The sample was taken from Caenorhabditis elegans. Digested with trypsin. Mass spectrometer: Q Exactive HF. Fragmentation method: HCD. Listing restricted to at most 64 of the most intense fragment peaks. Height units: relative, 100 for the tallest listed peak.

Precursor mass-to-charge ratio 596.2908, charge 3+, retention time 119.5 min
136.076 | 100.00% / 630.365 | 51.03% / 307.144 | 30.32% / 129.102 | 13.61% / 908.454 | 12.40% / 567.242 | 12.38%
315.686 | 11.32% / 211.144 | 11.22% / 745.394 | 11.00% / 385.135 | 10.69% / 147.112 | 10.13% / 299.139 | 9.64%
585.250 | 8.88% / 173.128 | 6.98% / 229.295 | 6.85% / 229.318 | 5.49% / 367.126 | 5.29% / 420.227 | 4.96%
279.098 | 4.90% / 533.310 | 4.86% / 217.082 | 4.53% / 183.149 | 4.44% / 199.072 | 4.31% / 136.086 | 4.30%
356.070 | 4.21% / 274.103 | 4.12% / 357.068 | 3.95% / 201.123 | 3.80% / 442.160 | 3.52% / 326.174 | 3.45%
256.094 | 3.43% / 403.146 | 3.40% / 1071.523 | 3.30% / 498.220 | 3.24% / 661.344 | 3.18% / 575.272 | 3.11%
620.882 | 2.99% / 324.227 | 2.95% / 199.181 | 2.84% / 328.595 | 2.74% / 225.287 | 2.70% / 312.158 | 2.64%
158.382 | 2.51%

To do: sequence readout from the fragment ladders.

The precursor, m/z 596.2908 with charge state 3+, has neutral mass 1785.851 Da.

The y series goes from the C-terminus, and its starting value is water plus a proton (19.018):
y1 147.112: +128.094 = K
y2 307.144: +160.032 = C(+57.02)
y3 420.227: +113.083 = L/I
y4 533.310: +113.083 = L/I
y5 630.365: +97.055 = P
y6 745.394: +115.029 = D
y7 908.454: +163.060 = Y
y8 1071.523: +163.069 = Y
Going from the last y ion to the whole peptide (MH+): 715.33 = a gap of unknown composition

b-ion series, N-terminus onward, starting at 1.007 (a proton):
b ion 274.103: +273.096 = maybe C(+57.02) + L/I, or S + W; order not shown
b ion 403.146: +129.043 = E

From b 403.146, y 1071.523 and the neutral mass: 313.20 = a gap of unknown composition

What the steps support is (273.096 Da)E(313.20 Da)YYDPLLC(cam)K; they leave the rest open. Mass does not tell L from I, so L stands for either.

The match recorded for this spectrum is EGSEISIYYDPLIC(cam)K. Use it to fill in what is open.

- EGS: calculated 273.096, observed 273.096
- ISI: calculated 313.200, observed 313.20
Calculated mass 1785.850 Da; observed 1785.851 Da.

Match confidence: 0.98
Peak assignments: 147.112 (y1 +K); 307.144 (y2 +C(cam)); 420.227 (y3 +I); 533.310 (y4 +L); 630.365 (y5 +P); 315.686 (y5++); 745.394 (y6 +D); 908.454 (y7 +Y); 1071.523 (y8 +Y); 274.103 (b3 +EGS); 403.146 (b4 +E); 129.102 (y1-H2O); 256.094 (b3-H2O); 385.135 (b4-H2O); 498.220 (b5-H2O); 585.250 (b6-H2O); 173.128 (int IS-CO); 183.149 (int PL-CO); 199.072 (int SE-H2O); 201.123 (int IS); 211.144 (int PL); 217.082 (int SE); 279.098 (int YD); 324.227 (int PLI); 442.160 (int YYD); 136.076 (Y immonium)